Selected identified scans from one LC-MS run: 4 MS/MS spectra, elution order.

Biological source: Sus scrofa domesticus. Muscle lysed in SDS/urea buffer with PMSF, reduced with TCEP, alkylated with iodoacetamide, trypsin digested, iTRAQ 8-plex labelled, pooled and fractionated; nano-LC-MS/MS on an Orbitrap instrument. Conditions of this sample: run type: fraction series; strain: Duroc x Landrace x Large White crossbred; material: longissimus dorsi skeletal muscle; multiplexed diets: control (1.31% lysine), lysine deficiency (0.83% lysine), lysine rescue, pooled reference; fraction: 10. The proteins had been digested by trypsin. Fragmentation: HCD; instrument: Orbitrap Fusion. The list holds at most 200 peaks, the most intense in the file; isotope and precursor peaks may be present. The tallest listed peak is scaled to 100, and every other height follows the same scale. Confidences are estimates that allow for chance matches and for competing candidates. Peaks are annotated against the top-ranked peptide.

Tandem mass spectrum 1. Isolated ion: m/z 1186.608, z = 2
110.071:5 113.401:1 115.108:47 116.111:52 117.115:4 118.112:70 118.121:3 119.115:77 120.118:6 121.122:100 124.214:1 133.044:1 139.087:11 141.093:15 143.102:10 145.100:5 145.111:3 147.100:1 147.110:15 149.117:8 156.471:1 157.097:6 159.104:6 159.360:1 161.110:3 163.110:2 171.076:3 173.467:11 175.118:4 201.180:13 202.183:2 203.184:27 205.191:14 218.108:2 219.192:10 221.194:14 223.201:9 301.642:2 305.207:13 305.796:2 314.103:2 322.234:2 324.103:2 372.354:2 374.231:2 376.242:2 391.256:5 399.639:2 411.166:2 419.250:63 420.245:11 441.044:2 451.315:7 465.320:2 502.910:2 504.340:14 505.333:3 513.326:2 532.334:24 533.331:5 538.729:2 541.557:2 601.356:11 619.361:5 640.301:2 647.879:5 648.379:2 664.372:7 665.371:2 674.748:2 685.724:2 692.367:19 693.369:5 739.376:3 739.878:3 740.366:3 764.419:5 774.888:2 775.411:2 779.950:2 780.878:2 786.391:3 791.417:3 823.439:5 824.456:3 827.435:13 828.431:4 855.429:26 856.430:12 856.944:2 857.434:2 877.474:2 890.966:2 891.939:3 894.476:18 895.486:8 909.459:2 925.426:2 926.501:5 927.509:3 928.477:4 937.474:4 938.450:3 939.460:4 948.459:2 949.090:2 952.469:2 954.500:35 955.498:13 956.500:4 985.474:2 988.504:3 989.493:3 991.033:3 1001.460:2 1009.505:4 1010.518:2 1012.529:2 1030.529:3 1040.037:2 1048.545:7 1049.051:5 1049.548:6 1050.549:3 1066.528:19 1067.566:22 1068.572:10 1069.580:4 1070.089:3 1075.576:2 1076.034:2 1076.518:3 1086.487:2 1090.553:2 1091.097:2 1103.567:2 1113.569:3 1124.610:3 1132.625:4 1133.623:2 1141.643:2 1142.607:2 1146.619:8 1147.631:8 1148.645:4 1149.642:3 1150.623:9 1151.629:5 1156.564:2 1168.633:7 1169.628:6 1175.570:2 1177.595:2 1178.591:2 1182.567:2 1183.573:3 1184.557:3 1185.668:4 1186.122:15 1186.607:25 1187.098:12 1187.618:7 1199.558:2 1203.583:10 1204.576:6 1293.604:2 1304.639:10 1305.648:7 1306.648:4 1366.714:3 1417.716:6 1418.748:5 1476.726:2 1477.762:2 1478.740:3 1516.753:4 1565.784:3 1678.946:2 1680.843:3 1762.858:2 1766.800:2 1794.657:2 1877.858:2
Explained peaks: 823.439 (y_4) | 894.476 (y_5 +A) | 1009.505 (y_6 +D) | 1066.528 (y_7 +G) | 1203.583 (y_8 +H) | 1304.639 (y_9 +T) | 1417.716 (y_10 +I) | 1516.753 (y_11 +V) | 419.250 (b_1 +(itraq8)-N) | 532.334 (b_2 +I) | 692.367 (b_3 +C(cam)) | 855.429 (b_4 +Y) | 954.500 (b_5 +V) | 1067.566 (b_6 +I) | 1168.633 (b_7 +T) | 1477.762 (b_10 +HGD) | 739.376 (b_10^2) | 774.888 (b_11^2 +A) | 991.033 (b_12^2 +K(itraq8)) | 1048.545 (b_13^2 +D) | 937.474 (b_5-NH3) | 1150.623 (b_7-H2O) | 1040.037 (b_13-NH3^2) | 1103.567 (b_14-H2O^2) | 391.256 (a_1) | 504.340 (a_2) | 664.372 (a_3) | 827.435 (a_4) | 926.501 (a_5) | 1177.595 (p-NH3^2) | 110.071 (H immonium) | 133.044 (C(cam) immonium) | 115.108 (tag reporter) | 116.111 (tag reporter) | 117.115 (tag reporter) | 118.112 (tag reporter) | 118.121 (tag reporter) | 119.115 (tag reporter) | 120.118 (tag reporter) | 121.122 (tag reporter) | 665.371 (a_3 13C) | 693.369 (b_3 13C) | 739.878 (b_10^2 13C) | 828.431 (a_4 13C) | 856.430 (b_4 13C) | 857.434 (b_4 13C2) | 895.486 (y_5 13C) | 927.509 (a_5 13C) | 955.498 (b_5 13C) | 956.500 (b_5 13C2) | 1049.051 (b_13^2 13C) | 1049.548 (b_13^2 13C2) | 1068.572 (b_6 13C) | 1069.580 (b_6 13C2) | 1151.629 (b_7-H2O 13C) | 1169.628 (b_7 13C) | 1305.648 (y_9 13C) | 1306.648 (y_9 13C2)
Rank 1: (itraq8)-NIC(cam)YVITHGDAK(itraq8)DQE picked at isotope +1 - 0.99
Chemical formula: C88[13C]14H163N27[15N]2O33S
Cleavages seen: 13 of 14
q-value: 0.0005
Residues the ladder does not order: Q14-E15

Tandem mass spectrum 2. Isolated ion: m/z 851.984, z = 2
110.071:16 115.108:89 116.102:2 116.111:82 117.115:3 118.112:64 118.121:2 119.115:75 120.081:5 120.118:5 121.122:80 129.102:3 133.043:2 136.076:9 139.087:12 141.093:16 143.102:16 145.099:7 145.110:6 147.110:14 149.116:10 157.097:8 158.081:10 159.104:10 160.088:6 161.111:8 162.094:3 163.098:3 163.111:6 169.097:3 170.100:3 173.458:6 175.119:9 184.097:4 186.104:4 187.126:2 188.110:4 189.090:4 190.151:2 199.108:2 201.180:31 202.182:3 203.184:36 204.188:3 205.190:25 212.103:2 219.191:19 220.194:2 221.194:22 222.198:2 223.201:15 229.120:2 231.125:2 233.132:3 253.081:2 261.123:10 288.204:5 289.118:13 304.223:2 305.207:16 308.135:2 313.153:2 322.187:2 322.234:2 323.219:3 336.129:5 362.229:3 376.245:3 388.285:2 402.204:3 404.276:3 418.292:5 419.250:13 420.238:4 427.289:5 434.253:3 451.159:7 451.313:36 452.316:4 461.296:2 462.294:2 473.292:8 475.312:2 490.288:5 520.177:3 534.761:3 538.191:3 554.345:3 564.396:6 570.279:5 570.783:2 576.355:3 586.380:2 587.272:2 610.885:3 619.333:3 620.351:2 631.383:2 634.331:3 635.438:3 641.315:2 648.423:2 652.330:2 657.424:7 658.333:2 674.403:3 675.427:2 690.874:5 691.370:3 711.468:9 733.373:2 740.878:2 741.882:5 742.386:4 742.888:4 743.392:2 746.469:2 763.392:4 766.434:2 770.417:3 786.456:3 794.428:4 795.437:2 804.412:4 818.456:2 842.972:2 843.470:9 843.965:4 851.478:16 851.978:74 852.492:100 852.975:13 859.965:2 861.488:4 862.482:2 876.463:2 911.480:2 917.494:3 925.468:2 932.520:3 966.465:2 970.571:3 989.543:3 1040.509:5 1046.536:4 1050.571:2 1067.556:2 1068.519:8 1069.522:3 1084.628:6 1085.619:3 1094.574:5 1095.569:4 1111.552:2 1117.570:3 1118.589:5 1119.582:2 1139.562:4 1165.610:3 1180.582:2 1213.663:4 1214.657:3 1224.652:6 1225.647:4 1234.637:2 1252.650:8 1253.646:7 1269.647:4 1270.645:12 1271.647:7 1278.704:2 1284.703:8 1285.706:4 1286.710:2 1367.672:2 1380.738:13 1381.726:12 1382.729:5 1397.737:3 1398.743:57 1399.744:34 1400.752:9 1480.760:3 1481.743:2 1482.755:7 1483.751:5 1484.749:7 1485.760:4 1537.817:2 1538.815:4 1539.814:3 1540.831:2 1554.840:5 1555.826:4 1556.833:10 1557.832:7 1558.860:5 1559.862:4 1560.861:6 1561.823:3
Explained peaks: 451.313 (y_1 +K(itraq8)) | 564.396 (y_2 +L) | 635.438 (y_3 +A) | 786.456 (y_4 +E(na)) | 970.571 (y_6 +AI) | 1084.628 (y_7 +N) | 1213.663 (y_8 +E) | 1284.703 (y_9 +A) | 419.250 (b_1 +(itraq8)-N) | 490.288 (b_2 +A) | 619.333 (b_3 +E) | 733.373 (b_4 +N) | 804.412 (b_5 +A) | 917.494 (b_6 +I) | 1068.519 (b_7 +E(na)) | 1139.562 (b_8 +A) | 1252.650 (b_9 +L) | 634.331 (y_9-NH3^2) | 1234.637 (b_9-H2O) | 462.294 (a_2) | 842.972 (p-H2O^2) | 843.470 (p-NH3^2) | 851.978 (p^2) | 115.108 (tag reporter) | 116.102 (tag reporter) | 116.111 (tag reporter) | 117.115 (tag reporter) | 118.112 (tag reporter) | 118.121 (tag reporter) | 119.115 (tag reporter) | 120.118 (tag reporter) | 121.122 (tag reporter) | 452.316 (y_1 13C) | 843.965 (p-NH3^2 13C) | 1069.522 (b_7 13C) | 1214.657 (y_8 13C) | 1253.646 (b_9 13C) | 1285.706 (y_9 13C) | 1286.710 (y_9 13C2)
Rank 1: (itraq8)-NAENAIEALK(itraq8), carrying a sodium ion in place of a proton (+21.982 Da) at an undetermined site - 0.90

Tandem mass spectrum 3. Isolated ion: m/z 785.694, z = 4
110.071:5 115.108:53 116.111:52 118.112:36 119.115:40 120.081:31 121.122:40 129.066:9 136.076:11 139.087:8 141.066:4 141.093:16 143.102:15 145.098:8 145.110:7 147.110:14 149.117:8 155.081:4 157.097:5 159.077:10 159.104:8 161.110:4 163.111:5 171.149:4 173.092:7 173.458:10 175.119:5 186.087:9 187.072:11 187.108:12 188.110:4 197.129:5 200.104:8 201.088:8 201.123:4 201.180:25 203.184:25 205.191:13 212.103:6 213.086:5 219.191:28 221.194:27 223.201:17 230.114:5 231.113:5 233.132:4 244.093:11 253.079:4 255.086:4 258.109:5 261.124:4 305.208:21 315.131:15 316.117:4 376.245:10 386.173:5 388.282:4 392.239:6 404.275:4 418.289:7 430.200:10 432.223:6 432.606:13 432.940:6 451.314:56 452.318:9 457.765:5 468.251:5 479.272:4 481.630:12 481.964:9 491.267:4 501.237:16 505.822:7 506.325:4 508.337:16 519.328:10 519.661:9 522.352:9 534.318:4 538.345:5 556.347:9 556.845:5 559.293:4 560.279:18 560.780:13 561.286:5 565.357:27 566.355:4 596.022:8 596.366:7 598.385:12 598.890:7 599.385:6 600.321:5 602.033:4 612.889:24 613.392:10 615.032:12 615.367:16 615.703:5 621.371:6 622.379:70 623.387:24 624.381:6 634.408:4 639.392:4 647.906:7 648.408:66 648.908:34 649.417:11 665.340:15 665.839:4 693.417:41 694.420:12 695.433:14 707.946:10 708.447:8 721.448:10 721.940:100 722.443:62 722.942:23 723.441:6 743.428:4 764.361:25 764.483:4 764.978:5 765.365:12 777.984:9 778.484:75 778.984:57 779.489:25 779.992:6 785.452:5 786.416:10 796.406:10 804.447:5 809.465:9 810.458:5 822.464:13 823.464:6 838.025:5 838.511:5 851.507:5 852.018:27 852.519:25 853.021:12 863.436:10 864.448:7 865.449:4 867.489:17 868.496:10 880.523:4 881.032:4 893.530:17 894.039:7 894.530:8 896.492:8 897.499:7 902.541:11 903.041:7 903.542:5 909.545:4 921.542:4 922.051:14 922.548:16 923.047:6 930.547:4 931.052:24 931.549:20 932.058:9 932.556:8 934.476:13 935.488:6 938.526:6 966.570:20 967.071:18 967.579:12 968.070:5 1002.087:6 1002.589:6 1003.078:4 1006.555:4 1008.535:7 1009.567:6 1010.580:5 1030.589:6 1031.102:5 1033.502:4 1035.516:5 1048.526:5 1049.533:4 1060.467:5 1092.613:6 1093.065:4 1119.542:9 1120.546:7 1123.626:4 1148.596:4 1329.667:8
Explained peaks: 451.314 (y_1 +K(itraq8)) | 508.337 (y_2 +G) | 565.357 (y_3 +G) | 622.379 (y_4 +G) | 693.417 (y_5 +A) | 822.464 (y_6 +E) | 392.239 (b_1 +(itraq8)-S) | 479.272 (b_2 +S) | 505.822 (b_4^2 +VK(itraq8)) | 556.347 (b_5^2 +T) | 612.889 (b_6^2 +L) | 648.408 (b_7^2 +A) | 721.940 (b_8^2 +F) | 778.484 (b_9^2 +L) | 852.018 (b_10^2 +F) | 902.541 (b_11^2 +T) | 931.052 (b_12^2 +G) | 966.570 (b_13^2 +A) | 1002.087 (b_14^2 +A) | 1030.589 (b_15^2 +G) | 1123.626 (b_17^2 +AD) | 804.447 (y_6-H2O) | 1119.542 (y_10-NH3) | 560.279 (y_10-NH3^2) | 893.530 (b_11-H2O^2) | 922.051 (b_12-H2O^2) | 129.066 (GA internal) | 141.066 (TG-H2O internal) | 159.077 (TG internal) | 173.092 (AE-CO internal) | 186.087 (AGG internal) | 187.072 (AD internal) | 187.108 (SV internal) | 200.104 (GAA internal) | 201.088 (AE internal) | 212.103 (TGA-H2O internal) | 230.114 (TGA internal) | 244.093 (GAD internal) | 258.109 (ADA internal) | 315.131 (AGAD internal) | 115.108 (tag reporter) | 116.111 (tag reporter) | 118.112 (tag reporter) | 119.115 (tag reporter) | 121.122 (tag reporter) | 188.110 (SV internal 13C) | 452.318 (y_1 13C) | 506.325 (b_4^2 13C) | 556.845 (b_5^2 13C) | 560.780 (y_10-NH3^2 13C) | 561.286 (y_10-NH3^2 13C2) | 566.355 (y_3 13C) | 613.392 (b_6^2 13C) | 623.387 (y_4 13C) | 648.908 (b_7^2 13C) | 694.420 (y_5 13C) | 722.443 (b_8^2 13C) | 722.942 (b_8^2 13C2) | 723.441 (b_8^2 13C3) | 778.984 (b_9^2 13C) | 779.489 (b_9^2 13C2) | 779.992 (b_9^2 13C3) | 823.464 (y_6 13C) | 852.519 (b_10^2 13C) | 853.021 (b_10^2 13C2) | 894.039 (b_11-H2O^2 13C) | 903.041 (b_11^2 13C) | 903.542 (b_11^2 13C2) | 922.548 (b_12-H2O^2 13C) | 923.047 (b_12-H2O^2 13C2) | 931.549 (b_12^2 13C) | 932.058 (b_12^2 13C2) | 932.556 (b_12^2 13C3) | 967.071 (b_13^2 13C) | 967.579 (b_13^2 13C2) | 1002.589 (b_14^2 13C) | 1120.546 (y_10-NH3 13C)
Rank 1: (itraq8)-SSVK(itraq8)TLAFLFTGAAGADAEAGGGK(itraq8) picked at isotope +1 - 0.99
Chemical formula: C119[13C]21H228N35[15N]3O42
Cleavages seen: 21 of 23
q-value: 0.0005
Residues the ladder does not order: V3-K4, A16-D17

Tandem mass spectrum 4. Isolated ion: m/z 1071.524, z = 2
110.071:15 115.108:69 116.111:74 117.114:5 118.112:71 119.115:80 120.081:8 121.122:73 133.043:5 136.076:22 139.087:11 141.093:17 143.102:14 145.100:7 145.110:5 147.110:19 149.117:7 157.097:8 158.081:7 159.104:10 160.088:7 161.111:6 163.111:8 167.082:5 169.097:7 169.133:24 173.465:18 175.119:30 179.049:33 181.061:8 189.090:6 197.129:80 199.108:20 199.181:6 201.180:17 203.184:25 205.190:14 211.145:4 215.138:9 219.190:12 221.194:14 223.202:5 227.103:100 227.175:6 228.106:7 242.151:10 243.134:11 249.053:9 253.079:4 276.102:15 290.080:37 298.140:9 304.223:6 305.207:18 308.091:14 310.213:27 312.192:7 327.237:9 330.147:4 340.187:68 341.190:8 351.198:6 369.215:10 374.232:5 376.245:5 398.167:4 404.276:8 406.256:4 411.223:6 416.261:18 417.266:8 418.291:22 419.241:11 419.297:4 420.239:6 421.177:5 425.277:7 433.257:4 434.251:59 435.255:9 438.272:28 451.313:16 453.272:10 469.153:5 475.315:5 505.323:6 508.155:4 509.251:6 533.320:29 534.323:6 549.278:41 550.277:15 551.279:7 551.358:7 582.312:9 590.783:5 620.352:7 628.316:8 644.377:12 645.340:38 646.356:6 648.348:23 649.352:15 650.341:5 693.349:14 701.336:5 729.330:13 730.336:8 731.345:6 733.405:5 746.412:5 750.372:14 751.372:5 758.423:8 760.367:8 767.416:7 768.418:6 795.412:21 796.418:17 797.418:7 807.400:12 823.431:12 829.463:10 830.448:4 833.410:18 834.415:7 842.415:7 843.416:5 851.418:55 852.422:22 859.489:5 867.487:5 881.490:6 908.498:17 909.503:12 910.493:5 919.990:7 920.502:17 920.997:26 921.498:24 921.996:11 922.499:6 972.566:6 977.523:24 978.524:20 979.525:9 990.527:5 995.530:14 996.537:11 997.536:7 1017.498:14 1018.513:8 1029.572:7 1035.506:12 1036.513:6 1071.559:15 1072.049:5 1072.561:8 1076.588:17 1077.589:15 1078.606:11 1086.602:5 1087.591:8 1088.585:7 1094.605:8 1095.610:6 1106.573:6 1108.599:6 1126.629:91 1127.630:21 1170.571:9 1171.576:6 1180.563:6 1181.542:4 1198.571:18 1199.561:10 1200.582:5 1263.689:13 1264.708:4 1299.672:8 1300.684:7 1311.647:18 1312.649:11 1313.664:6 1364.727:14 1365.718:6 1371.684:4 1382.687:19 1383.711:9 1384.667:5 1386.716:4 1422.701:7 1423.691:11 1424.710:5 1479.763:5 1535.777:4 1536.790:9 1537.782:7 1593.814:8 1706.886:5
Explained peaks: 179.049 (y_1 +C(cam)) | 308.091 (y_2 +E) | 421.177 (y_3 +I) | 434.251 (b_1 +(itraq8)-E) | 533.320 (b_2 +V) | 693.349 (b_3 +C(cam)) | 750.372 (b_4 +G) | 851.418 (b_5 +T) | 1035.506 (b_7 +PS) | 1198.571 (b_8 +Y) | 1311.647 (b_9 +L) | 1382.687 (b_10 +A) | 290.080 (y_2-H2O) | 833.410 (b_5-H2O) | 1017.498 (b_7-H2O) | 1180.563 (b_8-H2O) | 406.256 (a_1) | 505.323 (a_2) | 1170.571 (a_8) | 298.140 (APE internal) | 340.187 (PEI internal) | 411.223 (LAPE internal) | 453.272 (PEII internal) | 582.312 (PEIIE internal) | 133.043 (C(cam) immonium) | 136.076 (Y immonium) | 115.108 (tag reporter) | 116.111 (tag reporter) | 117.114 (tag reporter) | 118.112 (tag reporter) | 119.115 (tag reporter) | 121.122 (tag reporter) | 341.190 (PEI internal 13C) | 435.255 (b_1 13C) | 534.323 (b_2 13C) | 751.372 (b_4 13C) | 834.415 (b_5-H2O 13C) | 852.422 (b_5 13C) | 1036.513 (b_7 13C) | 1171.576 (a_8 13C) | 1312.649 (b_9 13C)
Rank 1: (itraq8)-EVC(cam)GTPSYLAPEIIEC(cam) - 0.99
Chemical formula: C86[13C]7H148N21[15N]O31S2
Cleavages seen: 12 of 15
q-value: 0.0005
Residues the ladder does not order: P6-S7, P11-I13